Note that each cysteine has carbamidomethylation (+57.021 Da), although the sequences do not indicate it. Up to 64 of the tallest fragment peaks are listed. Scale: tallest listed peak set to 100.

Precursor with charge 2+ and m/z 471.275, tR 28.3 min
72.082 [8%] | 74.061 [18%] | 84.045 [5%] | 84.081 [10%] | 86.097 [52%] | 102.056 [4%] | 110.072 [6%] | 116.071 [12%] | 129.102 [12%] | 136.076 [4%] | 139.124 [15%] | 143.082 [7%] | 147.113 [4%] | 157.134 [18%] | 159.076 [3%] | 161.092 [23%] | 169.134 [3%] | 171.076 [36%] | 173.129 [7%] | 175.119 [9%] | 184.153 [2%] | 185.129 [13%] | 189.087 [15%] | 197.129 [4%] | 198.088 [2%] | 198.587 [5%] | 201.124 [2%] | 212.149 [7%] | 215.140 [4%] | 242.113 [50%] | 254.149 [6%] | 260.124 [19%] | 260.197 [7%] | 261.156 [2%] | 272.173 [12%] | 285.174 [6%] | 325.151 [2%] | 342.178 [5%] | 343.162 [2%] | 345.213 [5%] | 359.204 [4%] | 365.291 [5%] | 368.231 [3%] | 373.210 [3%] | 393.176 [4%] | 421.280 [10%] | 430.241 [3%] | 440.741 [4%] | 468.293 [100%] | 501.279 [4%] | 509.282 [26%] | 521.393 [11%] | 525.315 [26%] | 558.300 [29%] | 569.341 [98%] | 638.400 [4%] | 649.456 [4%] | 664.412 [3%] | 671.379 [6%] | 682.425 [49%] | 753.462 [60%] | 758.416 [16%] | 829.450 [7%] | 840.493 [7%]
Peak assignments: y(1) = 175.119, y(2) = 272.173, y(4) = 468.293, y(5) = 569.341, y(5) 2+ = 285.174, y(6) = 682.425, y(7) = 753.462, y(8) = 840.493, b(2) = 189.087, b(3) = 260.124, b(4) = 373.210, y(6)-H2O = 664.412, y(7)-H2O 2+ = 368.231, b(2)-H2O = 171.076, b(3)-H2O = 242.113, a(1) = 74.061, a(2) = 161.092, a(4) = 345.213, int SA = 159.076, int PV-CO = 169.134, int PV = 197.129, int IT = 215.140, imm(V) = 72.082, imm(L/I) = 86.097
Top candidate: TSAITPVPR
Confidence: near certain, 99%
Not ruled out: none found
Chemical formula: C41H72N12O13; Explained intensity: 65%; From protein: Bifunctional protein FolD (folD, A0A0B7GUD2)
Likely interfering peptide: IASLGAAPSR (2+, m/z 471.77): b(2) = 185.129, y(3) = 359.204, y(4) = 430.241, y(5) = 501.279, y(6) = 558.300, y(7) = 671.379, y(8) = 758.416, y(9) = 829.450

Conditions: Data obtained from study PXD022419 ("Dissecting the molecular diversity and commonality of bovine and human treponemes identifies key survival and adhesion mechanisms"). Experimental condition: organism: Treponema phagedenis; material: cell pellet. Protein digestion was performed with trypsin. Source instrument: Q Exactive.